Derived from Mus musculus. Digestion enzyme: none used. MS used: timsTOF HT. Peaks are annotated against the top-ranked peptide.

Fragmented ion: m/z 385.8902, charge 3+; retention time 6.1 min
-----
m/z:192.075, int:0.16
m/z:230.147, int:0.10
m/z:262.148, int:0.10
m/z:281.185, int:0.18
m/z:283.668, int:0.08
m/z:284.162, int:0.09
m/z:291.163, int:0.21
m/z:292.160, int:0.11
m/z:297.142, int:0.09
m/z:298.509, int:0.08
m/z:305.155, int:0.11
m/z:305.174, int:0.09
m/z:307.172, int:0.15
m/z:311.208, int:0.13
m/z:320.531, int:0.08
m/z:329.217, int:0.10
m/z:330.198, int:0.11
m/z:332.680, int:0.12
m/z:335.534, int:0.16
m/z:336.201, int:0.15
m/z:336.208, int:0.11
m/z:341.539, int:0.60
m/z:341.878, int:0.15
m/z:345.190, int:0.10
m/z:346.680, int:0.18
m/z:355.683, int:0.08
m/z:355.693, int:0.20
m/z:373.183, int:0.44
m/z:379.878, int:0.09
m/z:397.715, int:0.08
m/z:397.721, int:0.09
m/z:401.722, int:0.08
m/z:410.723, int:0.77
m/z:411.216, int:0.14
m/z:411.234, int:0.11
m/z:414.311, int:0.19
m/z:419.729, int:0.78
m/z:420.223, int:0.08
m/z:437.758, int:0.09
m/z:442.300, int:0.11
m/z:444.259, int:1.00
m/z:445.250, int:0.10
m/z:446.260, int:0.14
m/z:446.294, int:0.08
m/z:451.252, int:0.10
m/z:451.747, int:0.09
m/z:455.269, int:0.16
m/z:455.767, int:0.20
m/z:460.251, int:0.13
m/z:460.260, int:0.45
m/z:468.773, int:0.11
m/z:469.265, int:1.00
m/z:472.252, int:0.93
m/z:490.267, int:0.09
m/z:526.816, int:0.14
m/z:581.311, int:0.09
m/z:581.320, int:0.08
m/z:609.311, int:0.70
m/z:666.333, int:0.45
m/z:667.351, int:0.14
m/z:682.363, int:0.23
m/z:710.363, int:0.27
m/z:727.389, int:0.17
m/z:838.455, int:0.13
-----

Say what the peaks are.
444.259 [a(4)], 469.265 [b(8)^2], 472.252 [b(4)], 419.729 [b(7)^2], 410.723 [b(7)-H2O^2], 609.311 [b(5)], 460.260 [b(8)-H2O^2], 373.183 [b(3)], 710.363 [b(6)], 682.363 [a(6)], 346.680 [b(6)-H2O^2], 411.216 [b(7)-NH3^2], 838.455 [b(7)], 311.208 [internal-TKV-H2O], 442.300 [internal-TKVI], 329.217 [internal-TKV], 345.190 [a(3)], 581.320 [a(5)], 446.294 [y(4)], 355.683 [b(6)^2]

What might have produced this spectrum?
SREVHTKVIS
Posterior probability: 0.98